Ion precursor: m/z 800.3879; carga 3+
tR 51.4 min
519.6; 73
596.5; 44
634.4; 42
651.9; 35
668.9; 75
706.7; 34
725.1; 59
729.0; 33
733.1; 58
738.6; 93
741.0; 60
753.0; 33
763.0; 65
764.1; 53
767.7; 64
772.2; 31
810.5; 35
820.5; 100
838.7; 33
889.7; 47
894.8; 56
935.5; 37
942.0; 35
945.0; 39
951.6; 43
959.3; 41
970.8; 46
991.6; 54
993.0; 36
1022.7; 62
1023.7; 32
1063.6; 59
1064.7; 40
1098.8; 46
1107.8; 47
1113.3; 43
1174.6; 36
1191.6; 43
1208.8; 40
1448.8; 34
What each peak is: 634.4 = y6 | 820.5 = y8 | 1063.6 = y10 | 1191.6 = y11 | 596.5 = y11^2 | 1448.8 = y14 | 725.1 = y14^2 | 738.6 = y21^3 | 951.6 = b9 | 1208.8 = b12 | 668.9 = b13^2 | 1113.3 = b22^2 | 1064.7 = y10 M+1
Proposed sequence: GEPNRVGQLSGIQENGEDVSSAR (prob. 90%)
PTMs: none | Elemental formula: C96H159N33O39 | Mass error: -2.3 ppm | Explained intensity: 37% | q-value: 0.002 | Source protein: Probable translation initiation factor IF-2 (infB, A0A8T5C3N7) | Protein positions: 510-532 | Protein's organism: Haloferax volcanii | Precursor neutral mass: 2398.142 Da | Residues the ladder does not order: G1-E2, P3-L9, S10-I12, E14-N15, G16-E17, D18-A22

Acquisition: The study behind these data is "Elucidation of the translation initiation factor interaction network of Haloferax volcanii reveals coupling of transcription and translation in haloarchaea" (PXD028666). In terms of species, the sample is from Haloferax volcanii. Conditions of this sample: material: cytoplasmic extract, nickel affinity eluate; extract: His6-tag co-affinity isolation, tryptic digest. Proteolytic enzyme: trypsin. These are CID spectra acquired on LTQ Orbitrap Velos. Fragment m/z values are accurate only to about 0.5.